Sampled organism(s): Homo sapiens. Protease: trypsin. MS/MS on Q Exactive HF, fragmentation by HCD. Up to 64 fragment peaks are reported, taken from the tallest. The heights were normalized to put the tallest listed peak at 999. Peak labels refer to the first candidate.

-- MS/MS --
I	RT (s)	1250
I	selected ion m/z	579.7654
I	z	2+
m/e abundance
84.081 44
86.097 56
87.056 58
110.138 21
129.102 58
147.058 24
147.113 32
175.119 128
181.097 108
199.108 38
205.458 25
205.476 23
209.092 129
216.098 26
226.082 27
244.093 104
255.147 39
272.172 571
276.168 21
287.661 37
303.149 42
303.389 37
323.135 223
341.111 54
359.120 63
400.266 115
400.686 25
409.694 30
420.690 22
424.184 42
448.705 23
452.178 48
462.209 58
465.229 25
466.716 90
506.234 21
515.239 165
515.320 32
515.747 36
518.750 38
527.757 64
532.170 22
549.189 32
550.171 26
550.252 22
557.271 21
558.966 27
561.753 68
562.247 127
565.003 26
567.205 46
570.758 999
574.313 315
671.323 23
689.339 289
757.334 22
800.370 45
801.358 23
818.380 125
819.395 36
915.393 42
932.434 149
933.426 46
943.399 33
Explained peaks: 175.119 [y1]; 272.172 [y2]; 400.266 [y3]; 574.313 [y4]; 287.661 [y4 2+]; 689.339 [y5]; 818.380 [y6]; 409.694 [y6 2+]; 932.434 [y7]; 466.716 [y7 2+]; 515.239 [y8 2+]; 255.147 [y2-NH3]; 671.323 [y5-H2O]; 800.370 [y6-H2O]; 801.358 [y6-NH3]; 400.686 [y6-H2O 2+]; 915.393 [y7-NH3]; 506.234 [y8-H2O 2+]; 209.092 [b2-H2O]; 323.135 [b3-H2O]; 452.178 [b4-H2O]; 567.205 [b5-H2O]; 199.108 [a2]; 570.758 [parent-H2O 2+]; 216.098 [internal NE-CO]; 226.082 [internal NE-H2O]; 244.093 [internal NE]; 303.149 [internal C[Propionamide]K]; 341.111 [internal NED-H2O]; 359.120 [internal NED]; 84.081 [imm. K-NH3]; 87.056 [imm. N]
Match: EPNEDC[Propionamide]KPR
Assignment confidence: 0.90
Alternative assignments: none close
Mods: propionamide on C6; Formula: C46H75N15O18S; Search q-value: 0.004; From protein: Catenin delta-1 (CTNND1, O60716); Protein's organism: Homo sapiens